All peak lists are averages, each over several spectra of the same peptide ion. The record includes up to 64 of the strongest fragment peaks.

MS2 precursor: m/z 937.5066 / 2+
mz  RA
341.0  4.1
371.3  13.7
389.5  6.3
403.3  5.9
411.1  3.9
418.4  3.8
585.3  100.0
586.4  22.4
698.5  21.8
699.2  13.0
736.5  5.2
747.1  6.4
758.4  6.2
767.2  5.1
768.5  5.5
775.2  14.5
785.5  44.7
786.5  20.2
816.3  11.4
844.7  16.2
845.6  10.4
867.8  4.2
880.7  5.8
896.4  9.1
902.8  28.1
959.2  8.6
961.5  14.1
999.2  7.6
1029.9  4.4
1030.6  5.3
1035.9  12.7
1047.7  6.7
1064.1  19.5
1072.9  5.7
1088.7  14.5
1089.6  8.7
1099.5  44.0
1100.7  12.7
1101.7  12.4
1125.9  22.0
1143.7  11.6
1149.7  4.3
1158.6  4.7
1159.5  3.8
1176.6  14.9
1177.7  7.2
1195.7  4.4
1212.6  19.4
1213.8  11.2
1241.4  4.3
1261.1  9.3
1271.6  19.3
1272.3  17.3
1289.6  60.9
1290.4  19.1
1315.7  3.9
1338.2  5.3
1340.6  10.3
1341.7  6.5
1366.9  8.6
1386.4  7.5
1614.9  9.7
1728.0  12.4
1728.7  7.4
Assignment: LEYQQLWQSLPVEIK
Confidence: high, 99%
Lower-ranked matches: -
PTMs: none | Theoretical neutral mass: 1872.9985 Da | Intensity explained: 61% | Backbone bonds with an ion: 10 of 14 | Residues the ladder does not order: L1-E2, Y3-Q4, P11-E13
What each peak is: 585.3 is y5 | 1289.6 is b10 | 785.5 is y7 | 1099.5 is y9 | 586.4 is y5 13C | 698.5 is y6 | 786.5 is y7 13C | 1212.6 is y10 | 1271.6 is b10-H2O | 1290.4 is b10 13C | 1176.6 is b9 | 775.2 is b6 | 961.5 is b7 | 371.3 is y3-H2O | 1100.7 is y9 13C | 1728.0 is b14 | 816.3 is y13++ | 1340.6 is y11 | 1614.9 is b13 | 896.4 is y8-NH3 | 1177.7 is b9 13C | 1341.7 is y11 13C | 758.4 is b6-NH3 | 768.5 is y7-NH3 | 1158.6 is b9-H2O | 1195.7 is y10-NH3

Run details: organism=Schizosaccharomyces pombe. Which fragmentation method? CID. The fragment scans are low resolution (about ±0.5 m/z).